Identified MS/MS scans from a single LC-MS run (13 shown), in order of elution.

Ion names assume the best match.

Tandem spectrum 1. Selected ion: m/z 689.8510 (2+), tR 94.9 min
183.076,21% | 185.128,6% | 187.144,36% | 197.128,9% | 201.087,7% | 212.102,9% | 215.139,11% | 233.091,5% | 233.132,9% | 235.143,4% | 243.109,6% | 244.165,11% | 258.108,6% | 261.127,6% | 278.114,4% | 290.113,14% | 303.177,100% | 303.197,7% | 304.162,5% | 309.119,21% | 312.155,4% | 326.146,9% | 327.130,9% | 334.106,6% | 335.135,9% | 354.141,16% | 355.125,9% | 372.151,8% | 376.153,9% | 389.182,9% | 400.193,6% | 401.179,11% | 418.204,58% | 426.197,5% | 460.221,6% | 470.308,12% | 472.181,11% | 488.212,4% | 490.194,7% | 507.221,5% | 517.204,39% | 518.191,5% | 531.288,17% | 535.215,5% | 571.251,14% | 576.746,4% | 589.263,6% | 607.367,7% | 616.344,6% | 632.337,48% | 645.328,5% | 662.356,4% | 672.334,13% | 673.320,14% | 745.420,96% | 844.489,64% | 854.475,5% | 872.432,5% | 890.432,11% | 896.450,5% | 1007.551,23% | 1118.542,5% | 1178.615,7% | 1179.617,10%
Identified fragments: b2-H2O at 183.076, int(IT-CO) at 187.144, int(IT-H2O) at 197.128, b2 at 201.087, int(IT) at 215.139, int(AGN) at 243.109, b3 at 258.108, int(NY) at 278.114, y3 at 303.177, int(GNY) at 335.135, b4-H2O at 354.141, b4-NH3 at 355.125, b4 at 372.151, y4-H2O at 400.193, y4-NH3 at 401.179, y4 at 418.204, a5 at 507.221, b5-H2O at 517.204, b5-NH3 at 518.191, y5 at 531.288, b5 at 535.215, y6 at 632.337, y7 at 745.420, y8 at 844.489, y9 at 1007.551, y11 at 1178.615, y11 M+1 at 1179.617
Putative IDs:
#1 EAGNYVITIN(+0.98)GAR 98%

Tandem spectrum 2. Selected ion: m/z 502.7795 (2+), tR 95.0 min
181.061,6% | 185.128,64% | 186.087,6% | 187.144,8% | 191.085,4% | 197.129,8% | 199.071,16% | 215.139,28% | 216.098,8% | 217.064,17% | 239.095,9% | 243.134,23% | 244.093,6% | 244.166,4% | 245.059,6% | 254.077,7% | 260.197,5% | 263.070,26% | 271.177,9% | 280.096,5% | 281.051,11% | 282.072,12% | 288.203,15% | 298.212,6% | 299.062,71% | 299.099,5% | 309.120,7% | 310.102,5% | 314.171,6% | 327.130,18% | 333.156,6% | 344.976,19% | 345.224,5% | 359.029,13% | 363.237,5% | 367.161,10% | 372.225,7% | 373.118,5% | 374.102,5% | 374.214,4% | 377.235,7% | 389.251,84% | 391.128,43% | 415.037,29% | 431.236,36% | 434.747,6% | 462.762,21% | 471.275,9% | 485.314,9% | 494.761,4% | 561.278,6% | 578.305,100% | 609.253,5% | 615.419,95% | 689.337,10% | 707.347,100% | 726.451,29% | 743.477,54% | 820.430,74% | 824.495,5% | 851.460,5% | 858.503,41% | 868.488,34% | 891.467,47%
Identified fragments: b2 at 185.128, b3 at 298.212, int(AIE) at 314.171, int(FGQ) at 333.156, y3 at 374.214, y4 at 431.236, y5-NH3 at 561.278, y5 at 578.305, y6-H2O at 689.337, y6 at 707.347, y7 at 820.430, y8 at 891.467
Putative IDs:
#1 IAIEFGQAR 99%

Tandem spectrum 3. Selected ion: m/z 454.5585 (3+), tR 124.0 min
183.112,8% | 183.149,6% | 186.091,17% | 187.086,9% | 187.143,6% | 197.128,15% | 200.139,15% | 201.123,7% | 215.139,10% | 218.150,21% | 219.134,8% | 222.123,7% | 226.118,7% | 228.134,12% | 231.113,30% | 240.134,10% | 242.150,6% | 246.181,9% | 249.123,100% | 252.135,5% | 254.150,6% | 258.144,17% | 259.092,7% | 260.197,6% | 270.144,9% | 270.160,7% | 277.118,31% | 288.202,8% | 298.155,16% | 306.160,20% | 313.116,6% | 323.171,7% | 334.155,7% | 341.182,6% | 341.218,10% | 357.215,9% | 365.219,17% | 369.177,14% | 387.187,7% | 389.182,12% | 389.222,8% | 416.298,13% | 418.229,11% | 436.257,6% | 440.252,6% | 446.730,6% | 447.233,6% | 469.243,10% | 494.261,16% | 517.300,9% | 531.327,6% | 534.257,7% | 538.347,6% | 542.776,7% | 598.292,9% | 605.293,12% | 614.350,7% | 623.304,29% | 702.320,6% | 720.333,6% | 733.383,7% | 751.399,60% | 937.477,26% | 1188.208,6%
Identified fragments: y3²⁺ at 183.112, y2-H2O at 200.139, y2-NH3 at 201.123, y2 at 218.150, int(KE-H2O) at 240.134, a2 at 249.123, int(KE) at 258.144, int(EE) at 259.092, b2 at 277.118, int(FW-CO) at 306.160, int(FW) at 334.155, y3 at 365.219, int(KEE-H2O) at 369.177, int(KEE) at 387.187, y7²⁺ at 469.243, y4 at 494.261, int(KEEF) at 534.257, y8²⁺ at 542.776, y9-H2O²⁺ at 598.292, y5-H2O at 605.293, y5 at 623.304, y6-H2O at 733.383, y6 at 751.399, y7 at 937.477
Putative IDs:
#1 FEFWKEEFAK with an M+1 precursor 99%

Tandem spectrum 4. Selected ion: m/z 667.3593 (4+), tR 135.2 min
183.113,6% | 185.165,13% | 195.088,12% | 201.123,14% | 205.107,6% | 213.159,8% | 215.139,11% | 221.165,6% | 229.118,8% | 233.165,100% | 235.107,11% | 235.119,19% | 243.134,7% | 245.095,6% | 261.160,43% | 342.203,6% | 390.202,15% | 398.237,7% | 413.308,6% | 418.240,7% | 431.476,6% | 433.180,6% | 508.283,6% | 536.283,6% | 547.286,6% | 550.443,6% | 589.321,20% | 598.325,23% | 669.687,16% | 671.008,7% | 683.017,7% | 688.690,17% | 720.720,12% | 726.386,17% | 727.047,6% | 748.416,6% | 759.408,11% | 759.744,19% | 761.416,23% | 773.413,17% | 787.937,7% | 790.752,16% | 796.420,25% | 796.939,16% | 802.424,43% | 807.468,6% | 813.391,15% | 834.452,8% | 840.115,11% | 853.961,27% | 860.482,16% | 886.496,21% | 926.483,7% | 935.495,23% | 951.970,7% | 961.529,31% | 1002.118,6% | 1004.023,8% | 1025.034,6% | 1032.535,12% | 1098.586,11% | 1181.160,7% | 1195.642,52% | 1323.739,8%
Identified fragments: int(TV-H2O) at 183.113, int(VL-CO) at 185.165, int(GH) at 195.088, int(TV) at 201.123, int(VL) at 213.159, int(TI) at 215.139, int(EV) at 229.118, a2 at 233.165, int(PH) at 235.119, int(LE) at 243.134, b2 at 261.160, int(LEV) at 342.203, b3 at 390.202, int(PTAK) at 398.237, y3 at 418.240, int(PHTVT) at 536.283, y4 at 547.286, y10-H2O²⁺ at 589.321, y10²⁺ at 598.325, y17³⁺ at 669.687, y18³⁺ at 688.690, y19³⁺ at 726.386, y13²⁺ at 748.416, y20³⁺ at 759.408, y20³⁺ M+1 at 759.744, y6 at 761.416, y14-H2O²⁺ at 787.937, y14²⁺ at 796.939, y21³⁺ at 802.424, y22³⁺ at 840.115, y15²⁺ at 853.961, y7 at 860.482, y16-H2O²⁺ at 926.483, y16²⁺ at 935.495, y8 at 961.529, y17²⁺ at 1004.023, y18²⁺ at 1032.535, y9 at 1098.586, y10 at 1195.642, y11 at 1323.739
Putative IDs:
#1 FLEVLGHYNPTAKPHTVTIEKDR with an M+1 precursor 99%

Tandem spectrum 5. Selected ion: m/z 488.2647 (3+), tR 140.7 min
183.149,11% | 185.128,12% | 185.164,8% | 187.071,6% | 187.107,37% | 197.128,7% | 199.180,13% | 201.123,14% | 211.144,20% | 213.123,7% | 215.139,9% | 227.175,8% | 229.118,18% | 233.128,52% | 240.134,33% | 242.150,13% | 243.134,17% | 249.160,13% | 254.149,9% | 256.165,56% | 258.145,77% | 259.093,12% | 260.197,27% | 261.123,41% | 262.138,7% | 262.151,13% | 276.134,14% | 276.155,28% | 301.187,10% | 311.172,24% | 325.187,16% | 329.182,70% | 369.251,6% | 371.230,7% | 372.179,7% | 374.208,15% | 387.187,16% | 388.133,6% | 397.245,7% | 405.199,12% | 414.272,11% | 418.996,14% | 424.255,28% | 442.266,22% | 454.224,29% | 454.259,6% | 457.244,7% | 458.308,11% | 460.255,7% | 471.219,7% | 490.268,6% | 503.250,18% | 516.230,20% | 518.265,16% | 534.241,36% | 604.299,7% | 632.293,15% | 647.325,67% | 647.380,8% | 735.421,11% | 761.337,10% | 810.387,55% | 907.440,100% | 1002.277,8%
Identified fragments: int(IP-CO) at 183.149, int(AL) at 185.128, b2 at 187.107, int(LI-CO) at 199.180, int(IP) at 211.144, int(IE-CO) at 215.139, int(LI) at 227.175, int(PY-CO) at 233.128, b3-H2O at 240.134, int(VAA) at 242.150, int(IE) at 243.134, int(AAL) at 256.165, b3 at 258.145, int(EE) at 259.093, int(PY) at 261.123, y2 at 276.155, a4 at 301.187, b4-H2O at 311.172, b4 at 329.182, int(AALI) at 369.251, int(IEE) at 372.179, int(IPY) at 374.208, y3-H2O at 387.187, int(EEE) at 388.133, y3 at 405.199, a5 at 414.272, b5-H2O at 424.255, b5 at 442.266, y7²⁺ at 454.224, int(PYIE) at 503.250, y4-H2O at 516.230, y4 at 534.241, int(PYIEE) at 632.293, y5 at 647.325, int(PYIEEE) at 761.337, y6 at 810.387, y7 at 907.440
Putative IDs:
#1 SVAALIPYIEEEK with an M+1 precursor 99%

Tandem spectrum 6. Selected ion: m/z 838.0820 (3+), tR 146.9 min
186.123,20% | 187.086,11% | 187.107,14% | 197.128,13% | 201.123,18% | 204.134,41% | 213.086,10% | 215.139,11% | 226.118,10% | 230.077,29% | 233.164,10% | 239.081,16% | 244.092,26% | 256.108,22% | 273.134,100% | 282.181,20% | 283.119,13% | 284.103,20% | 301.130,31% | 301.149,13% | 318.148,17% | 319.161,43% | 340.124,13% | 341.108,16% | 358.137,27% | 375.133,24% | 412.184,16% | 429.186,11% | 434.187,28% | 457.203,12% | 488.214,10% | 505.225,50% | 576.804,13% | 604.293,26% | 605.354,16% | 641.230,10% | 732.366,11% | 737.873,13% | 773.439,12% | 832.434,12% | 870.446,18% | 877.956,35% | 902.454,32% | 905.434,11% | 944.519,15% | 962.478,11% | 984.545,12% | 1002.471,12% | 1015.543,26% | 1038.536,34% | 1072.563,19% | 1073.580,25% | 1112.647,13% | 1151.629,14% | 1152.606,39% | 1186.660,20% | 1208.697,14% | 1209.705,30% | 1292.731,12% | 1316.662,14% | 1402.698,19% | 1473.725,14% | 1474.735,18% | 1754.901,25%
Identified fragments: y2-H2O at 186.123, y2-NH3 at 187.107, int(VP) at 197.128, y2 at 204.134, int(DN) at 230.077, int(QD) at 244.092, a2 at 273.134, int(PAI) at 282.181, b2-H2O at 283.119, b2-NH3 at 284.103, b2 at 301.130, y3-H2O at 301.149, y3 at 319.161, int(QDN) at 358.137, b3 at 429.186, y4 at 434.187, int(QDNV) at 457.203, y5 at 505.225, y11²⁺ at 576.804, y6 at 604.293, b5-NH3 at 641.230, y17²⁺ at 877.956, y9 at 902.454, y10 at 1015.543, y11 at 1152.606, y13 at 1402.698, y14 at 1473.725, y14 M+1 at 1474.735, y17 at 1754.901
Putative IDs:
#1 NWQDNVPAIASYHLNAIVADDGK with an M+1 precursor 98%

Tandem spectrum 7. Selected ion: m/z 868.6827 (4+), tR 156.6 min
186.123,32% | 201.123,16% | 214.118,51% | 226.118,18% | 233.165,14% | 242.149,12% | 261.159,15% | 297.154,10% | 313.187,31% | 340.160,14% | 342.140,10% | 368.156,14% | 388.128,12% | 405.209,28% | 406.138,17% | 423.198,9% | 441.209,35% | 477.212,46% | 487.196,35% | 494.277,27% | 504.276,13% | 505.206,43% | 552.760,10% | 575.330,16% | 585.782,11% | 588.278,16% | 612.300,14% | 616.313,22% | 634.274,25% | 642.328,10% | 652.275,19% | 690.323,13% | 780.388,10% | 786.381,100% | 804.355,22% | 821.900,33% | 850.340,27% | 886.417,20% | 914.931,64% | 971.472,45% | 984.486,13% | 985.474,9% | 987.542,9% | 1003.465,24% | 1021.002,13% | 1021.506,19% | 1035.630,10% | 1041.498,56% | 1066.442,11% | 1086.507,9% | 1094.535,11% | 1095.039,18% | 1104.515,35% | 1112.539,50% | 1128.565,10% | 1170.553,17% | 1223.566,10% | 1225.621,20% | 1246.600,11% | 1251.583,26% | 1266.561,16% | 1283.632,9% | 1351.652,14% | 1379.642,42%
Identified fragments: a2 at 186.123, b2 at 214.118, int(APG) at 226.118, int(AGL) at 242.149, int(PQA) at 297.154, b3 at 313.187, int(NPQ) at 340.160, y9²⁺ at 494.277, y5 at 575.330, y11²⁺ at 616.313, y15²⁺ at 786.381, y16²⁺ at 821.900, y17²⁺ at 886.417, y18²⁺ at 914.931, y19²⁺ at 971.472, y29³⁺ at 985.474, y9 at 987.542, y20²⁺ at 1021.002, y20²⁺ M+1 at 1021.506, y21²⁺ at 1094.535, y21²⁺ M+1 at 1095.039, b12 at 1170.553, b13 at 1283.632
Putative IDs:
#1 NVVFGEGNPQAGLFVIGEAPGADEDAQGRPFVGR with an M+1 precursor 90%

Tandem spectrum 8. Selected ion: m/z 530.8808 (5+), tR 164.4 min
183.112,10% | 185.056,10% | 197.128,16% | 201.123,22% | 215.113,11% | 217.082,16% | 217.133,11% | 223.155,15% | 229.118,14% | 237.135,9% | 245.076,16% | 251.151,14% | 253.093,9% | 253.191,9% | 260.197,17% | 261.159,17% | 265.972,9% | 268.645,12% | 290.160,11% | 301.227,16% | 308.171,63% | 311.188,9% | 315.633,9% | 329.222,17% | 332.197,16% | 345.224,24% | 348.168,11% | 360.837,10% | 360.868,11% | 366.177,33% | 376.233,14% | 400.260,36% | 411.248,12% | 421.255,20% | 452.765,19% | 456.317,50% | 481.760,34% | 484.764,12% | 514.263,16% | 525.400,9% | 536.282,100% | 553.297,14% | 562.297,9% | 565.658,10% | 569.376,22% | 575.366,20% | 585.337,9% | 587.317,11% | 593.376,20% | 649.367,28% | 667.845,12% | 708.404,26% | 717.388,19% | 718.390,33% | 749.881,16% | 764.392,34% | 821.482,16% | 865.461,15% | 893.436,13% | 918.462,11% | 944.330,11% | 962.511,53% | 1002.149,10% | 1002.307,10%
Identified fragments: y2 at 260.197, b5²⁺ at 268.645, b3-H2O at 290.160, b3 at 308.171, int(HID) at 366.177, y7²⁺ at 411.248, b4 at 421.255, y8-CH4SO²⁺ at 452.765, y4 at 456.317, y8²⁺ at 484.764, b5 at 536.282, y14³⁺ at 553.297, y5 at 593.376, b6 at 649.367, y6 at 708.404, b7 at 764.392, y7 at 821.482, b8 at 893.436
Putative IDs:
#1 AVHIDLDEVDRLTGFM(+15.99)IDHPVIK with an M+1 precursor 99%

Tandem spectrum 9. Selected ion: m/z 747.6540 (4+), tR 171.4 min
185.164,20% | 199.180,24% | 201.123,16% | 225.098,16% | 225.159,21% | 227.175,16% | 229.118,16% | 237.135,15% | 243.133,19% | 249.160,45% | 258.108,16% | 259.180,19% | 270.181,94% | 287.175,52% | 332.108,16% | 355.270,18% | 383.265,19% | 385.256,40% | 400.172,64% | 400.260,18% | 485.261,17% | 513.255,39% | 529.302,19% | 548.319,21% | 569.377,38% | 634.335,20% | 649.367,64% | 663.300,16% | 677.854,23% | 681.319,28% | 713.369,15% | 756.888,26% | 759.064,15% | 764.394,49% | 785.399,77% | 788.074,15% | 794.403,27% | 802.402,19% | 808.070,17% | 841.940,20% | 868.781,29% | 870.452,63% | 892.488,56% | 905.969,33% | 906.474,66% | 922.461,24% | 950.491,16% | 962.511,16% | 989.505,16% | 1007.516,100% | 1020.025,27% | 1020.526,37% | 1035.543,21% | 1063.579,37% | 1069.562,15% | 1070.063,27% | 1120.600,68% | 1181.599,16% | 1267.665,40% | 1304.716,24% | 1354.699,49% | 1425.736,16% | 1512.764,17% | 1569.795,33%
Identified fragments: int(LI-CO) at 199.180, int(DL-CO) at 201.123, int(SH) at 225.098, int(LI) at 227.175, int(DL) at 229.118, int(HV) at 237.135, int(IE) at 243.133, b3 at 270.181, a4 at 355.270, b4 at 383.265, y3 at 385.256, y4 at 548.319, y10²⁺ at 634.335, y5 at 649.367, y11²⁺ at 677.854, y12²⁺ at 713.369, y13²⁺ at 756.888, y21³⁺ at 759.064, y6 at 764.394, y14²⁺ at 785.399, y22³⁺ at 788.074, y15²⁺ at 841.940, y24³⁺ at 868.781, y16²⁺ at 870.452, y7 at 892.488, y17²⁺ at 905.969, y25³⁺ at 906.474, y18²⁺ at 962.511, y8-H2O at 989.505, y8 at 1007.516, y19²⁺ at 1020.025, y19²⁺ M+1 at 1020.526, b10 at 1063.579, y20²⁺ at 1069.562, y20²⁺ M+1 at 1070.063, y9 at 1120.600, y22²⁺ at 1181.599, y10 at 1267.665, b13 at 1304.716, y11 at 1354.699, y12 at 1425.736, y13 at 1512.764, y14 at 1569.795
Putative IDs:
#1 LGVLIESHVDLAGLGSASFIDKDTYPLR with an M+1 precursor 99%

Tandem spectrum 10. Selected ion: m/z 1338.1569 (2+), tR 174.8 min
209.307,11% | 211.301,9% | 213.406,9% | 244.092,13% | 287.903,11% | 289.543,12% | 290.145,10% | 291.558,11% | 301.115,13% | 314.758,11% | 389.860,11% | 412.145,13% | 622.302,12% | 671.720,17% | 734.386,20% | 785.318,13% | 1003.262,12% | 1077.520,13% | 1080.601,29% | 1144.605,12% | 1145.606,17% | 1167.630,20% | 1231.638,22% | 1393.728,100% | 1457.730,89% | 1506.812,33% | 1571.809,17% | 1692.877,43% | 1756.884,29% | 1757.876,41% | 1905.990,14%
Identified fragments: y2 at 290.145, int(NEG) at 301.115, y6 at 734.386, y10-CH4SO at 1080.601, y10 at 1144.605, y10 M+1 at 1145.606, y11 at 1231.638, y13-CH4SO at 1393.728, y13 at 1457.730, y14-CH4SO at 1506.812, y16-CH4SO at 1692.877, y16 at 1756.884, y16 M+1 at 1757.876, y18-CH4SO at 1905.990
Putative IDs:
#1 LQNEGYNVGELPESPEALLAM(+15.99)LDR with an M+1 precursor 90%

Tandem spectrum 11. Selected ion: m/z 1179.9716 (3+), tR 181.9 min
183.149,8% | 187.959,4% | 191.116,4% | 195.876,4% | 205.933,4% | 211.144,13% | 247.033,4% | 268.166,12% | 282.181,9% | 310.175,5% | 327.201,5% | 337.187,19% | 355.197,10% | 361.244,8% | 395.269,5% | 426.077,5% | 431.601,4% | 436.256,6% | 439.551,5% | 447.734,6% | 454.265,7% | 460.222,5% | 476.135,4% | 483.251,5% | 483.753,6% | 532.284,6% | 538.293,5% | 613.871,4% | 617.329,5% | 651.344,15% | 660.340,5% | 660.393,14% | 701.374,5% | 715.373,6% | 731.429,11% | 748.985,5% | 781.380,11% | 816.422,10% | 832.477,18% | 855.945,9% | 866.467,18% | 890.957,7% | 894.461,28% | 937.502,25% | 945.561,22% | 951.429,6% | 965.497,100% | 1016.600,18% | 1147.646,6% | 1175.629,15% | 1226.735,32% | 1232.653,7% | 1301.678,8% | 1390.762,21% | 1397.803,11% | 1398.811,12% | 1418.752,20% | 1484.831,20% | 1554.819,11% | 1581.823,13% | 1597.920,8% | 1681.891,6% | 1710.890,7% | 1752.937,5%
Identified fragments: int(PL-CO) at 183.149, int(PL) at 211.144, int(PLG) at 268.166, int(IAP) at 282.181, int(PLGS) at 355.197, y3 at 361.244, b7²⁺ at 447.734, int(PLGSV) at 454.265, b8²⁺ at 483.251, b8²⁺ M+1 at 483.753, b4 at 538.293, y12²⁺ at 613.871, int(PLGSVY) at 617.329, b12-H2O²⁺ at 651.344, b12²⁺ at 660.340, y6 at 660.393, b13-NH3²⁺ at 701.374, y7 at 731.429, b6 at 781.380, y8 at 832.477, a7 at 866.467, b16²⁺ at 890.957, b7 at 894.461, a8 at 937.502, y9 at 945.561, b8 at 965.497, y10 at 1016.600, a10 at 1147.646, b10 at 1175.629, y12 at 1226.735, b11 at 1232.653, b12-H2O at 1301.678, a13 at 1390.762, y14 at 1397.803, y14 M+1 at 1398.811, b13 at 1418.752, y15 at 1484.831, b14 at 1581.823, y16 at 1597.920, y33-NH3²⁺ at 1681.891
Putative IDs:
#1 RHIMENIAPLGSVYQAGTLSGNPLALTAGLETLK with an M+2 precursor 99%

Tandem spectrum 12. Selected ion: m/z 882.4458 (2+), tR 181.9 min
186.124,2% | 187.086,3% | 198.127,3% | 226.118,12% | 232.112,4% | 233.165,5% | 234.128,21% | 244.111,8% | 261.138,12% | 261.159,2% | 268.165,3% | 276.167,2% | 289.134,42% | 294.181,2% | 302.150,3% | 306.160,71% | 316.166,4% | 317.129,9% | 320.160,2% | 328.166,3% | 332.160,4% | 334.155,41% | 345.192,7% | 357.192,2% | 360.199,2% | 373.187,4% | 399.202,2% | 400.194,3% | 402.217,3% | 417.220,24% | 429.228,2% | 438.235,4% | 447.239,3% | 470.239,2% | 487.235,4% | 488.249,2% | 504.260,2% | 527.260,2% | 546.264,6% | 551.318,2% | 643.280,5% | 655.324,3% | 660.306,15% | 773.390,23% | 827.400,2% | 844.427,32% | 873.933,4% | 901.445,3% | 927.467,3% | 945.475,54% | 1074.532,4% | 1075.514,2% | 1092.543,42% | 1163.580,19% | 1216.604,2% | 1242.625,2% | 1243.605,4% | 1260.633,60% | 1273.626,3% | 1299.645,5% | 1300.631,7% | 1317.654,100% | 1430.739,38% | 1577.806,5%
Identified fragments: int(GPA) at 226.118, int(FI-CO) at 233.165, int(FI) at 261.159, int(IGP) at 268.165, int(AFT-H2O) at 302.150, a2 at 306.160, int(PAF) at 316.166, int(AFT) at 320.160, b2 at 334.155, y3 at 360.199, int(GPAF) at 373.187, y4-NH3 at 400.194, y4 at 417.220, b3-H2O at 429.228, b3 at 447.239, int(PAFTA) at 488.249, b4 at 504.260, y5 at 546.264, y6-NH3 at 643.280, y6 at 660.306, y7 at 773.390, y8-NH3 at 827.400, y8 at 844.427, precursor-NH3²⁺ at 873.933, y9-H2O at 927.467, y9 at 945.475, y10-H2O at 1074.532, y10-NH3 at 1075.514, y10 at 1092.543, y11 at 1163.580, y12-H2O at 1242.625, y12-NH3 at 1243.605, y12 at 1260.633, y13-H2O at 1299.645, y13-NH3 at 1300.631, y13 at 1317.654, y14 at 1430.739, y15 at 1577.806
Putative IDs:
#1 WFIGPAFTALNEGGQR 99%

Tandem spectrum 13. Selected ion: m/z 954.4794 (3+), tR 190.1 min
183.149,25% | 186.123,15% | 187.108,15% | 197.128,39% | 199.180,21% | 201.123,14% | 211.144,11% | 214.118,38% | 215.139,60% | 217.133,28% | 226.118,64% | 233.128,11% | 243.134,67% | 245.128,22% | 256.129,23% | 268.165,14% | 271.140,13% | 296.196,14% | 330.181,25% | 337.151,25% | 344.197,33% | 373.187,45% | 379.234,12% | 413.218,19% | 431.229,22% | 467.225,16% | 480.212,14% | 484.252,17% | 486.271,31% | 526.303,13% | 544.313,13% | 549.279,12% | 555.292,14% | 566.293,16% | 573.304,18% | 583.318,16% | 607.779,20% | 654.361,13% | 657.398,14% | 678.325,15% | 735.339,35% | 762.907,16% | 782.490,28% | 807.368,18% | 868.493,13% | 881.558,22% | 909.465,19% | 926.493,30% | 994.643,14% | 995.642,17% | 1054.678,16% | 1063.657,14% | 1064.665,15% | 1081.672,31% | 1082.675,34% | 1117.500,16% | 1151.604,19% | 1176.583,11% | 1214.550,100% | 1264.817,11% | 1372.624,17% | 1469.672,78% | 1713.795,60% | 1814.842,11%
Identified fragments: a2 at 215.139, b2 at 243.134, int(PGT) at 256.129, int(FPV) at 344.197, int(PVFS) at 431.229, int(PVFSL) at 544.313, y4 at 549.279, y9²⁺ at 607.779, int(PVFSLL) at 657.398, y5 at 678.325, y12²⁺ at 735.339, y6 at 807.368, y8 at 1117.500, y9 at 1214.550, y11 at 1372.624, y12 at 1469.672, y14 at 1713.795, y15 at 1814.842
Putative IDs:
#1 IEFPVFSLLTPFPGTPYFEEMKDR with an M+1 precursor 90%

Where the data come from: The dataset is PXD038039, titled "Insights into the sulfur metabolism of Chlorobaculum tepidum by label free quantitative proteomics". The sample comes from Chlorobaculum tepidum TLS. Lysis in S-TRAP buffer, TCEP/IAA, S-TRAP digestion, C18 desalting; nanoLC (C18, 45 min gradient for globules, 180 min for cells) on Orbitrap Fusion Lumos, DDA, HCD. Sample conditions: material: whole cell lysate; time: 20 hours post incubation. The peptides come from proteins digested with trypsin. Fragmentation technique: HCD.